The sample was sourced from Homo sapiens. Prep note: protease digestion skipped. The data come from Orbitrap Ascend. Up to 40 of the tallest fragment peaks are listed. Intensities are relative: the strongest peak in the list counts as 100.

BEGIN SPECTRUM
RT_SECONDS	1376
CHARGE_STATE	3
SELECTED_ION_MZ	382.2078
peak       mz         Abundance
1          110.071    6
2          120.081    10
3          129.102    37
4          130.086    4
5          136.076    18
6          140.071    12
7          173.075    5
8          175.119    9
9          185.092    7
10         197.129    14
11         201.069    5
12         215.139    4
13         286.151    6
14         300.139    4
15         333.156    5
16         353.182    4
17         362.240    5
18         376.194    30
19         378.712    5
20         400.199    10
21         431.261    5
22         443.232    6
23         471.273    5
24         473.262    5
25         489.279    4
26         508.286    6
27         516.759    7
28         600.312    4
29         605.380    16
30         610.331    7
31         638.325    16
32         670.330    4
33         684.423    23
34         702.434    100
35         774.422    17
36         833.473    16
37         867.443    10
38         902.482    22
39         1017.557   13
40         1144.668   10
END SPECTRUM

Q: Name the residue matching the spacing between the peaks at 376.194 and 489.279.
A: Subtraction gives 113.085, which matches the residue mass of leucine or isoleucine (L/I) (113.084).

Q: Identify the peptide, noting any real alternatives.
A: ELQREISNR
Estimated confidence: 0.99

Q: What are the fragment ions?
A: y(1) = 175.119; a(2) = 215.139; b(3)-18 = 353.182; y(3) = 376.194; y(6)-18^2 = 378.712; y(7)-17^2 = 443.232; y(4) = 489.279; y(8)^2 = 508.286; y(5)-18 = 600.312; b(5)-18 = 638.325; y(6) = 774.422; y(7) = 902.482

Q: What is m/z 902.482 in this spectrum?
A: m/z: 902.482 | Ion: y(7) | Description: the last 7 residues (QREISNR), charge 1+

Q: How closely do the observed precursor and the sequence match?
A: theoretical_mz=382.2072; error=+1.7 ppm.